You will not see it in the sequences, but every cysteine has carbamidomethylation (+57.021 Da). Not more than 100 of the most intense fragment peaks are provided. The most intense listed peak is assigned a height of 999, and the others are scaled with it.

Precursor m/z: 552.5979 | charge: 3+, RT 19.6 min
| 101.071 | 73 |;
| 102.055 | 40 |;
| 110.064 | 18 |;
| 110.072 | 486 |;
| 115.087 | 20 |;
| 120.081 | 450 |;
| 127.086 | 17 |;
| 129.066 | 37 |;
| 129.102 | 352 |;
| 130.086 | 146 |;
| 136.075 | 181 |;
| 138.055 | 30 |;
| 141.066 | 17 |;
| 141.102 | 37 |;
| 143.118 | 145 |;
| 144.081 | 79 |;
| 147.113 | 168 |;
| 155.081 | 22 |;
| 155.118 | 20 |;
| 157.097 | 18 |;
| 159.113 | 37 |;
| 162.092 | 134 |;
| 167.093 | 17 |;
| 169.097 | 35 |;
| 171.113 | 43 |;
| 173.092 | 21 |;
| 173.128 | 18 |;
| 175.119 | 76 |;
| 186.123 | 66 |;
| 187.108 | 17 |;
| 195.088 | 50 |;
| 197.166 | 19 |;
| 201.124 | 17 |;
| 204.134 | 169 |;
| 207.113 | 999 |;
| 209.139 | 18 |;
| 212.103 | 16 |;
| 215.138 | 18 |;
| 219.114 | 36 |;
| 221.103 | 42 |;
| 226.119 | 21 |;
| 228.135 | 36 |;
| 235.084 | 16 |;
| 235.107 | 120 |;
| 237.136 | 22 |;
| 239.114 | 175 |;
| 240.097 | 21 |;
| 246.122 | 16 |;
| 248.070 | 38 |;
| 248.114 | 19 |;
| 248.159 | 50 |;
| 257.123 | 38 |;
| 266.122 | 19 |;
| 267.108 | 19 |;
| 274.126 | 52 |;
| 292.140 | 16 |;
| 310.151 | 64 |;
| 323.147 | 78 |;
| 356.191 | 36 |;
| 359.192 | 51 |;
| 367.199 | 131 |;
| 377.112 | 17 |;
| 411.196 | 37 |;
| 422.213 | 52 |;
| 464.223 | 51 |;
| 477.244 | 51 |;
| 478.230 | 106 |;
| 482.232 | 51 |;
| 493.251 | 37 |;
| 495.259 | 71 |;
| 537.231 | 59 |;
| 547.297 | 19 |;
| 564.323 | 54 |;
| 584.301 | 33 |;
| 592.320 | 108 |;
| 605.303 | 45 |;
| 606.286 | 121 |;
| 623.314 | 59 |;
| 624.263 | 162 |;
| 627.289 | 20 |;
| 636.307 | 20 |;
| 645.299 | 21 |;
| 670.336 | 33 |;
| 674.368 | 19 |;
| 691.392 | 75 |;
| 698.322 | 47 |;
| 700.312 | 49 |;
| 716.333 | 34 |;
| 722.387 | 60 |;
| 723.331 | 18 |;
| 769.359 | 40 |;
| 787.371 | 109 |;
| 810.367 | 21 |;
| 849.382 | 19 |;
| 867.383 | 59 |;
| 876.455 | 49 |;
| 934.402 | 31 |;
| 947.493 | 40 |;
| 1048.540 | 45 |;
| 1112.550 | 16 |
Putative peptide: SFATHTAAM[Oxidation]VQQYGK - confident
Molecular formula: C72H110N20O23S; Calculated mass: 1654.7773 Da; Precursor mass error: -3.3 ppm; Share of listed intensity explained: 68%; Cleavages seen: 11 of 14; Source protein: Nuclear receptor coactivator 7 (NCOA7, Q8NI08); Precursor neutral mass: 1654.772 Da; Residues the ladder does not order: S1-F2, A3-H5
Identified fragments: 101.071 is imm. Q, 110.072 is imm. H, 120.081 is imm. F, 129.102 is y1-H2O, 130.086 is y1-NH3, 136.075 is imm. Y, 147.113 is y1, 155.081 is int(AT-H2O), 173.092 is int(AT), 186.123 is y2-H2O, 187.108 is y2-NH3, 204.134 is y2, 207.113 is a2, 219.114 is int(FA), 221.103 is int(TH-H2O), 228.135 is int(VQ), 235.107 is b2, 239.114 is int(TH), 257.123 is int(QQ), 292.140 is int(ATH-H2O), 310.151 is int(ATH), 323.147 is b6²⁺, 356.191 is int(VQQ), 367.199 is y3, 411.196 is int(ATHT), 477.244 is y4-H2O, 478.230 is y4-NH3, 495.259 is y4, 606.286 is y5-NH3, 623.314 is y5, 627.289 is b6-H2O, 636.307 is b12-H2O²⁺, 645.299 is b6, 698.322 is b7-H2O, 716.333 is b7, 722.387 is y6, 769.359 is b8-H2O, 787.371 is b8, 876.455 is y8-CH4SO, 934.402 is b9, 947.493 is y9-CH4SO, 1048.540 is y10-CH4SO, 1112.550 is y10

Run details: Source organism: Homo sapiens. Conditions of this sample: strain: HUVEC (primary human umbilical vein endothelial cells); material: endothelial cells; treatment: interleukin 1-beta; extract: cytoplasmic fraction; method: Q Exactive, data-dependent acquisition, label-free. The protease here was trypsin. How were the ions fragmented? By HCD.